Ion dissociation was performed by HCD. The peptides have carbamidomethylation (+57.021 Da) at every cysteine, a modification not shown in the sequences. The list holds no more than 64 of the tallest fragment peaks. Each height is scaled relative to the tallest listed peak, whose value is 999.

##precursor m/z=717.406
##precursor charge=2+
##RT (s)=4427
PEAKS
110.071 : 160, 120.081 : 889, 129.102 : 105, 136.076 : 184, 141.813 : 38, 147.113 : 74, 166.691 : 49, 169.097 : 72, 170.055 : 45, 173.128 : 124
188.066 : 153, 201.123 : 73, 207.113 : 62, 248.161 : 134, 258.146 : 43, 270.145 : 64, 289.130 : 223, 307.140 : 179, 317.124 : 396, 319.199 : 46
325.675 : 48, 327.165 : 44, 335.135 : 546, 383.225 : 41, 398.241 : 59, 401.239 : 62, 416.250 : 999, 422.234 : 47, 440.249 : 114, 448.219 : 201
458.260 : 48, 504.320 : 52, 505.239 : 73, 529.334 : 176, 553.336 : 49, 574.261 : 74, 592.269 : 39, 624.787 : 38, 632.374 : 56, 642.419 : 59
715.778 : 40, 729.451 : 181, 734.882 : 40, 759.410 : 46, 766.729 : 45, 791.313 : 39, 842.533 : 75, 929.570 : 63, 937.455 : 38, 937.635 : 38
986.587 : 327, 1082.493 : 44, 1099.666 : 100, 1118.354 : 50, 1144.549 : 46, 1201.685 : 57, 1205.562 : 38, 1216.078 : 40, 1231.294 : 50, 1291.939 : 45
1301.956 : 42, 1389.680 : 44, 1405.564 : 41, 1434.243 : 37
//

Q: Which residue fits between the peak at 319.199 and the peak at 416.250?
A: gap=97.051; residue=proline (P); residue mass=97.053

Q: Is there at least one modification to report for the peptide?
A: Yes. The peptide carries the following: carbamylation on the N-terminus.

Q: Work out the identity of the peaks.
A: 147.11 -> y1 +K | 248.16 -> y2 +T | 319.20 -> y3 +A | 416.25 -> y4 +P | 529.33 -> y5 +L | 642.42 -> y6 +L | 729.45 -> y7 +S | 842.53 -> y8 +L | 929.57 -> y9 +S | 986.59 -> y10 +G | 1099.67 -> y11 +L | 188.07 -> b2 +[+43.0058]-GS | 335.14 -> b3 +F | 448.22 -> b4 +L | 505.24 -> b5 +G | 592.27 -> b6 +S | 129.10 -> y1-H2O | 398.24 -> y4-H2O | 170.06 -> b2-H2O | 317.12 -> b3-H2O | 574.26 -> b6-H2O | 307.14 -> a3 | 169.10 -> internal PA | 173.13 -> internal SL-CO | 201.12 -> internal SL | 258.15 -> internal LGS | 270.15 -> internal PAT | 401.24 -> internal SLSL | 120.08 -> immonium F

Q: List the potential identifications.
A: [+43.0058]-GSFLGSLSLLPATK
How sure: confident

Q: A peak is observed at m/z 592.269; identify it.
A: That's b6 at m/z 592.269, in other words the first 6 residues (GSFLGS), charge 1+.

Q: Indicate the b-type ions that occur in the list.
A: b2, b3, b4, b5 and b6.

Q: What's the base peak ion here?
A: The ion y4 accounts for m/z 416.250: the last 4 residues (PATK), charge 1+.

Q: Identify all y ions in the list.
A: y1, y2, y3, y4, y5, y6, y7, y8, y9, y10 and y11.